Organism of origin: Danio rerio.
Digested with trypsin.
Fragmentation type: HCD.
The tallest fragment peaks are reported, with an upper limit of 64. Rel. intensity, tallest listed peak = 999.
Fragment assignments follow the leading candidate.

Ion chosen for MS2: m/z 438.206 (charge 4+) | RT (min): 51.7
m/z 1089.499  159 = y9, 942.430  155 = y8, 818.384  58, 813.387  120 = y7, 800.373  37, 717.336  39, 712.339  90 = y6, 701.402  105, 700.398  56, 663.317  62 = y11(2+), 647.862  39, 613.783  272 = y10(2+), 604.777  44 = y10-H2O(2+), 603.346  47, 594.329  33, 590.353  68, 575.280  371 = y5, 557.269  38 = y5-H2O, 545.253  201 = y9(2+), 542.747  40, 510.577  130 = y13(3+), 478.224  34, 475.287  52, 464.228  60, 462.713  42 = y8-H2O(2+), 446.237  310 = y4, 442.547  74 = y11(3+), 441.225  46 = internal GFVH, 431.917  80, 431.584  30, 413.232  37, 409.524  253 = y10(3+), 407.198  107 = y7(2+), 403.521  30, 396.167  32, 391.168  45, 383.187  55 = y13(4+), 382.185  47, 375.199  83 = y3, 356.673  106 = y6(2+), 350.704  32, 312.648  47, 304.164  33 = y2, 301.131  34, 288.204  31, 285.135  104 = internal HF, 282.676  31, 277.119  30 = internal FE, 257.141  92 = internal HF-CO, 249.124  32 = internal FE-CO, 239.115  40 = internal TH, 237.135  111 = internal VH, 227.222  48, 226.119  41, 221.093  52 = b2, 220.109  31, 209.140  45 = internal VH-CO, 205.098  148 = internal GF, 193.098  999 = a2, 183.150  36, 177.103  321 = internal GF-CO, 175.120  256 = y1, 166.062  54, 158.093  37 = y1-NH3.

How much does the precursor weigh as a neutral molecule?
1748.795 Da, which is the difference m/z − 1.00728 multiplied by 4.

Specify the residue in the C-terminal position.
Arginine (R).

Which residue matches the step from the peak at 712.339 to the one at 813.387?
The residue mass of threonine (T) is 101.048, which matches the gap of 101.048.

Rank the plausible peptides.
GYGFVHFETHEAAER 99%